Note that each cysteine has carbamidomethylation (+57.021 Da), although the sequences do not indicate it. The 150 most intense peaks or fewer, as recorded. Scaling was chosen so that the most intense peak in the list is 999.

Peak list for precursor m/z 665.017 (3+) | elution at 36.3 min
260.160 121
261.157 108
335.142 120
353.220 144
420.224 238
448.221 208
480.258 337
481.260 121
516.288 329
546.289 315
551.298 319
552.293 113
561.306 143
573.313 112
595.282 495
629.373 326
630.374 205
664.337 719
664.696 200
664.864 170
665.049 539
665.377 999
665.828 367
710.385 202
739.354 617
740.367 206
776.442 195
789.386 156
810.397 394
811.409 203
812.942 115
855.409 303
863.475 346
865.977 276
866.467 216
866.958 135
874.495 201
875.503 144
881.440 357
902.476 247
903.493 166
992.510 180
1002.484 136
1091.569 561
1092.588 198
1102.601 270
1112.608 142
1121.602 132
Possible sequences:
  GGYGIVGGQIPLAAGMAFASR (90%)
Modifications: none
Molecular formula: C89H141N25O25S
Theoretical neutral mass: 1992.0251 Da
Matched intensity: 32%
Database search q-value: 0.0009
Taxon: Myxococcus xanthus
Observed mass: 1992.029 Da
Cleavage: one end was not made by the enzyme
Ion assignments:
480.258  y4
551.298  y5
739.354  y7
810.397  y8
881.440  y9
1091.569  y11
546.289  y11 2+
448.221  b5
789.386  b9
902.476  b10
1112.608  b12
420.224  a5
353.220  PLAA internal
481.260  y4 13C

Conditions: Organism of origin: Myxococcus xanthus DK 1622. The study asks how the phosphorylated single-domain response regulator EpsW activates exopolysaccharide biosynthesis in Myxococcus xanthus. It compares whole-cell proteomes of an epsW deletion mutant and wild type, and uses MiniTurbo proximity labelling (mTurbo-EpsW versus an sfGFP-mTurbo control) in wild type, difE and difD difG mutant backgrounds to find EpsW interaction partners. Cells grown exponentially in 1% CTT broth; whole-cell SLS lysis, trypsin digest and DIA, or biotin labelling, streptavidin pull-down and on-bead digest with DDA; nanoLC C18, Orbitrap Exploris 480, HCD. The sample: strain: DK1622 background; material: cells. The peptides result from digestion with trypsin. The peptide ions were fragmented by HCD; the mass spectrometer was Orbitrap Exploris 480.